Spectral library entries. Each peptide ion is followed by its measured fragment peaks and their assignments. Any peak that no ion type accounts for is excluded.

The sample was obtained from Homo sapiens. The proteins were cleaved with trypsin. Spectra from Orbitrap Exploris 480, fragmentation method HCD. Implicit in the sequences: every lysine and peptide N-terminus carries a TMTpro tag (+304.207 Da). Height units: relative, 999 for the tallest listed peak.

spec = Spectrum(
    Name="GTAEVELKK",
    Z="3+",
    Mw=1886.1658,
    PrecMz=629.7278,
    data=[(305.214, 850, "intact tag"), (362.235, 235, "b1+"), (442.315, 176, "y2++"), (451.320, 999, "y1+"), (463.284, 241, "b2+"), (498.857, 419, "y3++"), (534.318, 194, "b3+"), (563.380, 263, "y4++"), (612.913, 410, "y5++"), (623.727, 439, "parent-H2O+++"), (663.362, 716, "b4+"), (712.953, 227, "y7++"), (718.934, 612, "b8++"), (762.430, 491, "b5+"), (763.479, 226, "y8++"), (883.623, 335, "y2+"), (891.472, 699, "b6+"), (996.707, 196, "y3+"), (1004.557, 236, "b7+"), (1125.751, 253, "y4+")]
)
P(correct): 99%